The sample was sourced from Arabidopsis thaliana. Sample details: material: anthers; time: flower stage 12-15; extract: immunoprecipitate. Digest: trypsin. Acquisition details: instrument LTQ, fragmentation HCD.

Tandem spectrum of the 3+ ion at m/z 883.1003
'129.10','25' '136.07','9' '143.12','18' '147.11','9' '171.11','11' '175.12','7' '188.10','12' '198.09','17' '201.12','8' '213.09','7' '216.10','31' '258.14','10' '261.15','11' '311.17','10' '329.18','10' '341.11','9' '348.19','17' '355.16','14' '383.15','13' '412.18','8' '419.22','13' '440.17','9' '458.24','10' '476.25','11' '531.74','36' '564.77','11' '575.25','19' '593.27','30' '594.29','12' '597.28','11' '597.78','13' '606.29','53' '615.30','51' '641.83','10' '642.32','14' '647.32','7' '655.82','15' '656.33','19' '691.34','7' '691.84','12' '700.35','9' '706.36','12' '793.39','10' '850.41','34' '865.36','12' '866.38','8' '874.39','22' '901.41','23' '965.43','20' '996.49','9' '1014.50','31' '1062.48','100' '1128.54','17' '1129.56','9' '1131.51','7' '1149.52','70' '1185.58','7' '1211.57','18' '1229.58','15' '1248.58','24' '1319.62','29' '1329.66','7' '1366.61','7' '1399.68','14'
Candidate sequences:
- NTLAGHSGYLNTVAVSPDGSLC(pam)ASGGK	fairly confident, 90%
Modified residues: propionamide on C22
Formula: C111H179N33O40S
Calculated mass: 2646.2708 Da
Share of listed intensity explained: 79%
Cleavages seen: 19 of 26
Taxon: Arabidopsis thaliana
Measured neutral mass: 2646.279 Da
Order not fixed by the main ion series: N1-T2, A4-Y9
Fragment annotation:
| m/z | ion |
|---|---|
| 147.11 | y1 +K |
| 261.15 | y3 +GG |
| 348.19 | y4 +S |
| 419.22 | y5 +A |
| 593.27 | y6 +C(pam) |
| 706.36 | y7 +L |
| 793.39 | y8 +S |
| 850.41 | y9 +G |
| 965.43 | y10 +D |
| 1062.48 | y11 +P |
| 531.74 | y11^2 |
| 1149.52 | y12 +S |
| 1248.58 | y13 +V |
| 1319.62 | y14 +A |
| 216.10 | b2 +NT |
| 329.18 | b3 +L |
| 901.41 | b9 |
| 1014.50 | b10 +L |
| 1128.54 | b11 +N |
| 564.77 | b11^2 |
| 1229.58 | b12 +T |
| 615.30 | b12^2 |
| 1399.68 | b14 +VA |
| 700.35 | b14^2 |
| 129.10 | y1-H2O |
| 1131.51 | y12-H2O |
| 198.09 | b2-H2O |
| 311.17 | b3-H2O |
| 996.49 | b10-H2O |
| 1211.57 | b12-H2O |
| 606.29 | b12-H2O^2 |
| 655.82 | b13-H2O^2 |
| 691.34 | b14-H2O^2 |
| 188.10 | a2 |
| 143.12 | internal VA-CO |
| 171.11 | internal VA |
| 201.12 | internal TV |
| 213.09 | internal PD |
| 258.14 | internal AVS |
| 136.07 | imm. Y |
| 656.33 | b13-H2O^2 13C |
| 691.84 | b14-H2O^2 13C |